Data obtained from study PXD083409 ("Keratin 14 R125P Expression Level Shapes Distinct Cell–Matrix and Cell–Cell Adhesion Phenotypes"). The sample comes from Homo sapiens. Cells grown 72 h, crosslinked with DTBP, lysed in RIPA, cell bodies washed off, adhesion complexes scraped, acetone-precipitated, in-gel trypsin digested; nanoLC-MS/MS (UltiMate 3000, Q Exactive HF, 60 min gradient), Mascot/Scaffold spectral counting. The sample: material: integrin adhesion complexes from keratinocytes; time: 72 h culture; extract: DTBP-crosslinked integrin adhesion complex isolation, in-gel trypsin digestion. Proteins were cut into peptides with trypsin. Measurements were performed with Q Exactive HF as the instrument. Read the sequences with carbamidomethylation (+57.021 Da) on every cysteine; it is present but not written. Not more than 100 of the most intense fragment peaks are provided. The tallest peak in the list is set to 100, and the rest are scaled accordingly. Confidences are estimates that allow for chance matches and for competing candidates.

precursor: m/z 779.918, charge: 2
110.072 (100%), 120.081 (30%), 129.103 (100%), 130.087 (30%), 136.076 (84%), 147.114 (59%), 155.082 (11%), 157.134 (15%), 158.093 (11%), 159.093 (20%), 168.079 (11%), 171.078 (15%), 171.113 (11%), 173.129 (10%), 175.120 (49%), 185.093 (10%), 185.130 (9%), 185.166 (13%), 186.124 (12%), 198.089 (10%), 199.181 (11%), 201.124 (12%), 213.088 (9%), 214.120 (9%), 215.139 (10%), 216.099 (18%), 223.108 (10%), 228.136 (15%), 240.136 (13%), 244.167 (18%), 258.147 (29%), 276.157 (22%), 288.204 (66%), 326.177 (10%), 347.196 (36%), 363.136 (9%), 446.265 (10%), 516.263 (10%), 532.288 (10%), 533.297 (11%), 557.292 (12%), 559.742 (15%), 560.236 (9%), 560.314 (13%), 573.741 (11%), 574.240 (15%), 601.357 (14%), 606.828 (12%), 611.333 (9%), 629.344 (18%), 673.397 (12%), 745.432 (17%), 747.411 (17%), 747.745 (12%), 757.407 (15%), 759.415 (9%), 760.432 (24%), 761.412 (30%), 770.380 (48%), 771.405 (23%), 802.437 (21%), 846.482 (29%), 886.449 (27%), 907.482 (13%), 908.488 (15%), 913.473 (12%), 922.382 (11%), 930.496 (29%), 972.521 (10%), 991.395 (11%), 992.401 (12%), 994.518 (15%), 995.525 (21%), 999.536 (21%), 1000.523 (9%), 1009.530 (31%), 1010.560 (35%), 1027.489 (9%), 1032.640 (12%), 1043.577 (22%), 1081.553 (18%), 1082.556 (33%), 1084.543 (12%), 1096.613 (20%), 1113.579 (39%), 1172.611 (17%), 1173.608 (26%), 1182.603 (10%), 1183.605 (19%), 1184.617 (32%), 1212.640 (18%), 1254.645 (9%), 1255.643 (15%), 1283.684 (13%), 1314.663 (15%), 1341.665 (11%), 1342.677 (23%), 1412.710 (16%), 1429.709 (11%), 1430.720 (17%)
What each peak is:
129.10  y1-H2O
130.09  y1-NH3
147.11  y1
159.09  immonium W
186.12  b2
258.15  y2-H2O
276.16  y2
347.20  y3
446.27  y4
516.26  b5
557.29  b10^2
560.31  y5
606.83  b11^2
611.33  b6-H2O
629.34  b6
673.40  y6
757.41  b7
771.41  p-NH3^2
802.44  y7
886.45  b8
913.47  y8-NH3
930.50  y8
999.54  b9
1043.58  y9
1113.58  b10
1212.64  b11
1283.68  b12
1412.71  b13
1430.72  y13
Interpretation: KGGSWIQEINVAEK
Confidence in the match: near certain
Close rivals: none
PTMs: none
Monoisotopic mass: 1557.8151 Da
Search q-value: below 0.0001
Protein's organism: Homo sapiens
Observed mass: 1557.821 Da
Order not shown by the fragments: G3-W5